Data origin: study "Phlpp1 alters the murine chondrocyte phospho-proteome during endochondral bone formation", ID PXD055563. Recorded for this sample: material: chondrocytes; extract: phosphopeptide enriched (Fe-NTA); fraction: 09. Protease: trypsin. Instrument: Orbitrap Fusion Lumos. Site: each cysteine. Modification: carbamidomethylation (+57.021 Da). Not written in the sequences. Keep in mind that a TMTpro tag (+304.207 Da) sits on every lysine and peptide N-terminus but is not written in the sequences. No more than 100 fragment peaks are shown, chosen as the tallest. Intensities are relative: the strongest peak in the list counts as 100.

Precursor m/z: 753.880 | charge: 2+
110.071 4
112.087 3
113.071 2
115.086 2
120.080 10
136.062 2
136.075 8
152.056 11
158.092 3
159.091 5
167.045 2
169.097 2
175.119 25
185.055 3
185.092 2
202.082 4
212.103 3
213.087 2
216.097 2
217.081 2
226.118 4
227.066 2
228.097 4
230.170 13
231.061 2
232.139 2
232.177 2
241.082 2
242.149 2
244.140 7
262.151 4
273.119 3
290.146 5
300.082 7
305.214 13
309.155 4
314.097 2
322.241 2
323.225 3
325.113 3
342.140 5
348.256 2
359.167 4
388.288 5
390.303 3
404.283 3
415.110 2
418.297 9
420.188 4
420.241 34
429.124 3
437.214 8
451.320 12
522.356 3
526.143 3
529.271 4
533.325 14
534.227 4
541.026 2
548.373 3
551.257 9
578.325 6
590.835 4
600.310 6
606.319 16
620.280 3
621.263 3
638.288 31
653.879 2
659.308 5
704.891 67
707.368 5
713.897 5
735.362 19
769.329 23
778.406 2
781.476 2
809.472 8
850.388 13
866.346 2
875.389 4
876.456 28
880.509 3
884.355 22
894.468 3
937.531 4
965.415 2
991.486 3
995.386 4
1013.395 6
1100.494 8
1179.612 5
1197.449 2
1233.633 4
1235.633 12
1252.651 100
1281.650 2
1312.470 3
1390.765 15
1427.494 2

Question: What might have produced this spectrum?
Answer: {"IDYIAGLDS(ph)R": 0.98}

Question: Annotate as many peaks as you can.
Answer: precursor-H3PO4^2 (704.891), y8-H3PO4 (876.456), y1 (175.119), b2 (533.325), whole tag (305.214), b1 (418.297), b4 (809.472), immonium Y (136.075), y2-H3PO4 (244.140), y6-H3PO4 (600.310), y5-H3PO4 (529.271), b6 (937.531), y3-H3PO4 (359.167), y1-NH3 (158.092), b5 (880.509), a1 (390.303), immonium R-NH3 (112.087), y9-H3PO4 (991.486), a4 (781.476), internal IAG (242.149)

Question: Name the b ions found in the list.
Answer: b1, b2, b4, b5 and b6.

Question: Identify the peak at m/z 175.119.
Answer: That's y1 at m/z 175.119, in other words the last residue (R), charge 1+.

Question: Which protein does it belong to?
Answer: Adenine phosphoribosyltransferase (Aprt, P08030), residues 58 to 67.